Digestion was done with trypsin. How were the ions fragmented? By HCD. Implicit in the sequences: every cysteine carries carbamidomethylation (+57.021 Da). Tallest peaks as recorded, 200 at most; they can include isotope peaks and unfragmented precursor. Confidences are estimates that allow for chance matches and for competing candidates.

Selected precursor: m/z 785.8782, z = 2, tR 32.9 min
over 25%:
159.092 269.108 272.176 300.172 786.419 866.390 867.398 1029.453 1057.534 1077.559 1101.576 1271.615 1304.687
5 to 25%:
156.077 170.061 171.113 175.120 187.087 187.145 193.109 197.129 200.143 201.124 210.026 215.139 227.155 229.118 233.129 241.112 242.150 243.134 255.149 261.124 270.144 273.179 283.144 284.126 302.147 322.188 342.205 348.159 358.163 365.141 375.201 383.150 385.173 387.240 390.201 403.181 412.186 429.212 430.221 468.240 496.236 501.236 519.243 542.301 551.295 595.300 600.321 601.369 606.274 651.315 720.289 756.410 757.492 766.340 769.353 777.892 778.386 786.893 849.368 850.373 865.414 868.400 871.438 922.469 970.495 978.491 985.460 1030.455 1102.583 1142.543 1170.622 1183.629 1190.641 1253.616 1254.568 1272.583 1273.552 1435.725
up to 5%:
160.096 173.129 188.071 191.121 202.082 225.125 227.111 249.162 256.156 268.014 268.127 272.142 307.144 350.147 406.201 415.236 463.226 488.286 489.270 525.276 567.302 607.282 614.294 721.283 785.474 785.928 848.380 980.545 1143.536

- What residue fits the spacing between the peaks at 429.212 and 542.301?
  It works out to 113.089, which fits leucine or isoleucine (L/I) (residue mass 113.084).

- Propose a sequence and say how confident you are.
  1) WIELYPYSENEK (almost certain)

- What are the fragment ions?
  - immonium W, 159.09
- immonium W M+1, 160.10
- a2, 272.18
- a2 M+1, 273.18
- b2, 300.17
- internal-PYS, 348.16
- y6++, 385.17
- y3, 390.20
- internal-ELY, 406.20
- b3, 429.21
- y4-H2O, 501.24
- y4, 519.24
- b4, 542.30
- y5, 606.27
- y5 M+1, 607.28
- internal-PYSENE, 720.29
- y7-H2O, 848.38
- y7-NH3, 849.37
- y7-NH3 M+1, 850.37
- y7, 866.39
- y7 M+1, 867.40
- y7 M+2, 868.40
- y8, 1029.45
- y8 M+1, 1030.46
- y9, 1142.54
- y10-NH3, 1254.57
Probable second peptide in the scan: DLLEPGCSVLLNNK (2+), giving b2 229.12, b3 342.21, y3 375.20, y4 488.29, y5 601.37, y10 1101.58